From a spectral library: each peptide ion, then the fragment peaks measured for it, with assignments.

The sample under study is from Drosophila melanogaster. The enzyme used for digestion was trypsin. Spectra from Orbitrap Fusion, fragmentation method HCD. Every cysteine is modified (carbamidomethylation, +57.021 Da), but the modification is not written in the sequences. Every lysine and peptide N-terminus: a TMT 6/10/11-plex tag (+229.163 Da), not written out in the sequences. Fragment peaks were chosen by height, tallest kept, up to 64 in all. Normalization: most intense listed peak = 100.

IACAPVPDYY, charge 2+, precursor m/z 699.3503
mz[111.044]=7
mz[120.081]=9
mz[120.592]=7
mz[121.634]=7
mz[136.075]=91 [imm Y]
mz[156.911]=7
mz[158.045]=9
mz[159.276]=8
mz[165.054]=8
mz[169.134]=15
mz[174.970]=8
mz[175.119]=19
mz[176.117]=7
mz[185.092]=30
mz[190.436]=9
mz[213.087]=69
mz[227.954]=24
mz[227.965]=33
mz[230.170]=67 [tag ion]
mz[239.794]=7
mz[241.179]=15
mz[248.180]=11
mz[251.103]=21
mz[267.171]=7
mz[315.259]=17 [a1]
mz[330.144]=8
mz[343.254]=32 [b1]
mz[345.144]=13 [y2]
mz[376.150]=20 [internal PDY]
mz[376.276]=10
mz[414.291]=23 [b2]
mz[430.289]=9
mz[472.295]=8
mz[483.314]=8
mz[487.307]=16
mz[489.361]=10
mz[536.305]=8
mz[546.326]=11 [a3]
mz[572.397]=16
mz[574.323]=59 [b3]
mz[586.340]=9
mz[600.394]=34
mz[617.365]=35 [a4]
mz[645.359]=100 [b4]
mz[680.892]=7
mz[704.520]=8
mz[742.414]=20 [b5]
mz[798.817]=9
mz[804.218]=8
mz[807.431]=7
mz[813.487]=29 [a6]
mz[841.479]=17 [b6]
Match confidence: 0.99

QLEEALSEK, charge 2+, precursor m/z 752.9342
mz[159.133]=2
mz[173.149]=9
mz[175.156]=4
mz[176.159]=9
mz[176.166]=2
mz[186.153]=5
mz[188.159]=7
mz[229.166]=2
mz[230.170]=100 [tag ion]
mz[243.133]=2 [internal LE]
mz[247.196]=6
mz[330.129]=2 [internal EEA]
mz[330.233]=28 [a1]
mz[358.228]=62 [b1]
mz[372.176]=3 [internal LEE]
mz[376.275]=37 [y1]
mz[434.224]=2
mz[443.213]=3 [internal LEEA]
mz[443.317]=8 [a2]
mz[471.312]=24 [b2]
mz[487.306]=2 [y2-H2O]
mz[505.318]=15 [y2]
mz[547.308]=2
mz[572.360]=8 [a3]
mz[574.339]=3 [y3-H2O]
mz[592.350]=39 [y3]
mz[600.355]=35 [b3]
mz[687.383]=2
mz[701.402]=12 [a4]
mz[705.433]=22 [y4]
mz[712.369]=2 [b4-NH3]
mz[729.397]=48 [b4]
mz[729.930]=2
mz[730.391]=2
mz[743.928]=7 [parent-H2O²⁺]
mz[744.420]=8 [parent-NH3²⁺]
mz[772.439]=8 [a5]
mz[776.470]=25 [y5]
mz[800.434]=49 [b5]
mz[885.523]=6 [a6]
mz[887.501]=4 [y6-H2O]
mz[905.513]=23 [y6]
mz[913.517]=29 [b6]
mz[915.498]=2
mz[972.557]=2 [a7]
mz[982.539]=6 [b7-H2O]
mz[1000.550]=15 [b7]
mz[1016.546]=4 [y7-H2O]
mz[1034.556]=22 [y7]
mz[1101.599]=3 [a8]
mz[1111.581]=6 [b8-H2O]
mz[1129.592]=10 [b8]
mz[1146.617]=2
mz[1147.639]=31 [y8]
mz[1157.620]=2
mz[1257.687]=3
mz[1258.672]=4
mz[1275.698]=11
mz[1328.725]=5
mz[1329.715]=10
mz[1332.724]=8
mz[1346.736]=44
mz[1349.744]=15
mz[1350.741]=34
Match confidence: 0.99